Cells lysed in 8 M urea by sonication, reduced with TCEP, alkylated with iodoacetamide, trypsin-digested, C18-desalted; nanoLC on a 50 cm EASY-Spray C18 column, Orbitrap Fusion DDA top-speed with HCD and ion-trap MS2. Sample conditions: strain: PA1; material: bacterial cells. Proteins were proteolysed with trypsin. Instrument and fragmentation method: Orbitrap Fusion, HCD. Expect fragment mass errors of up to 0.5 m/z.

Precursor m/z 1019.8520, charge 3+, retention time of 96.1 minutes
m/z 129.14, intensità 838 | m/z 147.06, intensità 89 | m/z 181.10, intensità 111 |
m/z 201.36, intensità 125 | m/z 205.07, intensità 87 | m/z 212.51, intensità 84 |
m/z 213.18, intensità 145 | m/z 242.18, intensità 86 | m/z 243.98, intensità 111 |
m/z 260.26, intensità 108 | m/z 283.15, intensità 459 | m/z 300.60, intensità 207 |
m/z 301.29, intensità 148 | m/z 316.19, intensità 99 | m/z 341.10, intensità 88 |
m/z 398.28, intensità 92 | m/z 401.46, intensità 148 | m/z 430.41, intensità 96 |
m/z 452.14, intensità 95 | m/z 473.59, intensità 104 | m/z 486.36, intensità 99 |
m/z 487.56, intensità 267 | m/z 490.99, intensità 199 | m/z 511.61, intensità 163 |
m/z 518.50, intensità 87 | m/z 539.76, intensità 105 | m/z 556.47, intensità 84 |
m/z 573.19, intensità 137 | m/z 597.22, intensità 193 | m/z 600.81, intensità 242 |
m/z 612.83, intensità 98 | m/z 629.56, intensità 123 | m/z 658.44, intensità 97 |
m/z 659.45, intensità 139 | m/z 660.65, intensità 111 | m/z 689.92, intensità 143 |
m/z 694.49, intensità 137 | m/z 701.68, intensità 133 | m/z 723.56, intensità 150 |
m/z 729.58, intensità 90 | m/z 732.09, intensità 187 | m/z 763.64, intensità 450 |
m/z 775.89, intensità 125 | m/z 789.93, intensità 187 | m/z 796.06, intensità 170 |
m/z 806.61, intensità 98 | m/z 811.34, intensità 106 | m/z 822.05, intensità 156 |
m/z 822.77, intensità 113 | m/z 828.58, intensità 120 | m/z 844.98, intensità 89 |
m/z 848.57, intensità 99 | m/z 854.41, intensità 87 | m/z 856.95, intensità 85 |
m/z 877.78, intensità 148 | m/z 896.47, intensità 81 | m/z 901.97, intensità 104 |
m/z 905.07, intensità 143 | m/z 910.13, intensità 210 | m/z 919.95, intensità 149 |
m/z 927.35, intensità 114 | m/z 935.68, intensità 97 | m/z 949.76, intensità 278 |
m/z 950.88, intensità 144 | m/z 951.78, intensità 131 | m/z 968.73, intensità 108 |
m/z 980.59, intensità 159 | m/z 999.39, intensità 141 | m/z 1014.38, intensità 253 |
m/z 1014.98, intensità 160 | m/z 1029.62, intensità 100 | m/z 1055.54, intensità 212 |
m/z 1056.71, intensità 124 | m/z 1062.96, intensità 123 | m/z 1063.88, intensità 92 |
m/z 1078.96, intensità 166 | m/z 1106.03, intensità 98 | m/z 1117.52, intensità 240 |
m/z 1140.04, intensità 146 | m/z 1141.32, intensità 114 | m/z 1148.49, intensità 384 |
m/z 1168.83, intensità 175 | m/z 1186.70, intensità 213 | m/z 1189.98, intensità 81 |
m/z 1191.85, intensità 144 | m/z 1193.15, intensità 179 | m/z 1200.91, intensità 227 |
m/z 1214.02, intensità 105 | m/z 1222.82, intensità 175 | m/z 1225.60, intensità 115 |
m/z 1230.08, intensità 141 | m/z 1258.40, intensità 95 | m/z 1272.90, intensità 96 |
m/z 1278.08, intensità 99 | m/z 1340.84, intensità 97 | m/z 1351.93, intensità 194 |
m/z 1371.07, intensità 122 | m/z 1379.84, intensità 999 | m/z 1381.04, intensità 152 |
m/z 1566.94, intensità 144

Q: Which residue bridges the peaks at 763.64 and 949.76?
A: The interval measures 186.12 and matches tryptophan (W), residue mass 186.08.

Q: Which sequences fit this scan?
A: DGKPLFAGDKYADLSQEC[+57.0215]LWYIGGIIK - 0.99

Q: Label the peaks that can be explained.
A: 260.26 [y_2]; 301.29 [b_3]; 430.41 [y_4]; 487.56 [y_5]; 597.22 [b_11^2+]; 729.58 [b_7]; 763.64 [y_7]; 949.76 [y_8]; 950.88 [y_8 isotope]; 1029.62 [b_10]; 1062.96 [y_9]; 1063.88 [y_9 isotope]; 1148.49 [b_20^2+]; 1200.91 [y_21^2+]; 1222.82 [y_10]; 1351.93 [y_11]; 1566.94 [y_13]

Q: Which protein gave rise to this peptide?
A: Glutamine synthetase (glnA, A0A1S1P5A7), residues 278 to 304.

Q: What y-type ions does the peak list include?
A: y2, y4, y5, y7, y8, y9, y10, y11, y13 and y21.